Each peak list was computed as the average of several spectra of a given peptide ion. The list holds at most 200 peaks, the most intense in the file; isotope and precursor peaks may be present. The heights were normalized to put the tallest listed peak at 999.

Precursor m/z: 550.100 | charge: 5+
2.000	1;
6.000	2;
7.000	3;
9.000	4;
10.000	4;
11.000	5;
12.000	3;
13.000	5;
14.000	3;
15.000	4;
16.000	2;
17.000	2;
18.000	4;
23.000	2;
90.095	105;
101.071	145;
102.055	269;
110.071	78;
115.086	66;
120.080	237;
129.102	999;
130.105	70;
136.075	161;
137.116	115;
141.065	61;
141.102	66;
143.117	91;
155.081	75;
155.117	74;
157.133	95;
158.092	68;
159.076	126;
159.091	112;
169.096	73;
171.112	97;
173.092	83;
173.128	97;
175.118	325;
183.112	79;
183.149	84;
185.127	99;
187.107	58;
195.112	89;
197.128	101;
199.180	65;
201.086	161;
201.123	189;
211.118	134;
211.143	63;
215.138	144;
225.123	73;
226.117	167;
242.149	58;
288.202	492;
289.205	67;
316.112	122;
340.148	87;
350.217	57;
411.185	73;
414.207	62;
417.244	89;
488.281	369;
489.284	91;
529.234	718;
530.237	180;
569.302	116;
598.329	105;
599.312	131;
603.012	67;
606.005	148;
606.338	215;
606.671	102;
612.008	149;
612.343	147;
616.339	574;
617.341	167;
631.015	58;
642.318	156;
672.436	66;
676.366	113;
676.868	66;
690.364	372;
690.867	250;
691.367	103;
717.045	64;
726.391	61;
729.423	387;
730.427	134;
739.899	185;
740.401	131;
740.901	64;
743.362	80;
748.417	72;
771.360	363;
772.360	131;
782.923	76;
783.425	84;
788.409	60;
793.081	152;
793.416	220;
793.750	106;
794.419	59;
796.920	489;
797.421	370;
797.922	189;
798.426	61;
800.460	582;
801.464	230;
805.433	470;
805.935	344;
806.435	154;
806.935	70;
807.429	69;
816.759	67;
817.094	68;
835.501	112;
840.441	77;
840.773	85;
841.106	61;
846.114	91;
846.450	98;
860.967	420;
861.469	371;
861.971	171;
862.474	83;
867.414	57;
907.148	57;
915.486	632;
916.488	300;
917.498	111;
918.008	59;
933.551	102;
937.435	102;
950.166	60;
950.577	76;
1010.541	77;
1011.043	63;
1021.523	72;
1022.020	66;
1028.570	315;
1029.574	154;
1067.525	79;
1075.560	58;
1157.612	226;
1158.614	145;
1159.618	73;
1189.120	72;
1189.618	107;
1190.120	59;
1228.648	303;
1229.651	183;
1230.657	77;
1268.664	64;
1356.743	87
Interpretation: LEVNK(+8.01)LGEELDAAKAELDALQAEIR
Estimated probability: 99%
Alternatives: none
PTMs: a heavy SILAC label on K5
Elemental formula: C112[13C]6H200N30[15N]2O42
Monoisotopic mass: 2745.4640 Da
Share of listed intensity explained: 34%
Cleavages seen: 13 of 24
Organism: Escherichia coli
Stretches of unproven order: L1-L6, G7-A13
What each peak is: 101.071 = immonium Q | 102.055 = immonium E | 158.092 = y1-NH3 | 175.118 = y1 | 215.138 = a2 | 225.123 = b2-H2O | 288.202 = y2 | 289.205 = y2 isotope | 316.112 = internal GEE | 417.244 = y3 | 488.281 = y4 | 489.284 = y4 isotope | 598.329 = y5-H2O | 599.312 = y5-NH3 | 616.339 = y5 | 617.341 = y5 isotope | 729.423 = y6 | 730.427 = y6 isotope | 783.425 = y7-NH3 | 800.460 = y7 | 801.464 = y7 isotope | 915.486 = y8 | 916.488 = y8 isotope | 917.498 = y8 2nd isotope | 1021.523 = y19 2+ | 1022.020 = y19 2+ isotope | 1028.570 = y9 | 1029.574 = y9 isotope | 1157.612 = y10 | 1158.614 = y10 isotope | 1159.618 = y10 2nd isotope | 1228.648 = y11 | 1229.651 = y11 isotope | 1230.657 = y11 2nd isotope | 1356.743 = y12

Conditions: Species: Escherichia coli. Acquired with HCD fragmentation.